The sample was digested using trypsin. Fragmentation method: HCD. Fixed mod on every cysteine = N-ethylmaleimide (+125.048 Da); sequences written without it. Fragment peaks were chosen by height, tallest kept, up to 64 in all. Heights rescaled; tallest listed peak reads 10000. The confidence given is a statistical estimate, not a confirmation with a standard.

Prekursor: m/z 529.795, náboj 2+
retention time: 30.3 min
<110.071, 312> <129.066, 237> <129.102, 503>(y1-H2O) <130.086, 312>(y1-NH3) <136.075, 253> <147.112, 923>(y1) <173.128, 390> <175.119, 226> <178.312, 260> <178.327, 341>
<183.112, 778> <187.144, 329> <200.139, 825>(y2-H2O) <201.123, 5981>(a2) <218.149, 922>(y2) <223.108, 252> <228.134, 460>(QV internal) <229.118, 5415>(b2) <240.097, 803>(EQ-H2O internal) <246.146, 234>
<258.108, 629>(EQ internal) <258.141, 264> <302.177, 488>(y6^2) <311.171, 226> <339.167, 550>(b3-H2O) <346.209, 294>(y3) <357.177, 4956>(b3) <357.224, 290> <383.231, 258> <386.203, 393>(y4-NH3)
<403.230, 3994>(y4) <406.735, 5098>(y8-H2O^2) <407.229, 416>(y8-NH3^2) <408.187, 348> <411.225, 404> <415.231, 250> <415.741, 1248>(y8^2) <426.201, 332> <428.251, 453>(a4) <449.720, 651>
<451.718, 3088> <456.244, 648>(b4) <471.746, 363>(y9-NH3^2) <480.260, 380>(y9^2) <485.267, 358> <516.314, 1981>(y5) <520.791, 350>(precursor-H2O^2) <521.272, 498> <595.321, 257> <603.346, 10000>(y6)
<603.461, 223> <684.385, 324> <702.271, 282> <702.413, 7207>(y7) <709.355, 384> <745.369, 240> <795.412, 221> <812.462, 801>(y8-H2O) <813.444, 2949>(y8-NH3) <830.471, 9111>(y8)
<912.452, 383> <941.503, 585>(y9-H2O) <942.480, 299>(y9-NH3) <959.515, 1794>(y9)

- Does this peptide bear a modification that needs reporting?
  Nope.

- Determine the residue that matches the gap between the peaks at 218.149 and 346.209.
  The gap amounts to 128.060; the matching residue is glutamine (Q) at residue mass 128.059.

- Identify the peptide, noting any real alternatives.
  VEQVSLGQAK
ID confidence: 0.99

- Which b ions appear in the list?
  b2, b3 and b4.

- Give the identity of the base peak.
  m/z 603.346 is identified as y6, representing the last 6 residues (SLGQAK), charge 1+.

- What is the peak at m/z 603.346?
  m/z 603.346: y6, the last 6 residues (SLGQAK), charge 1+.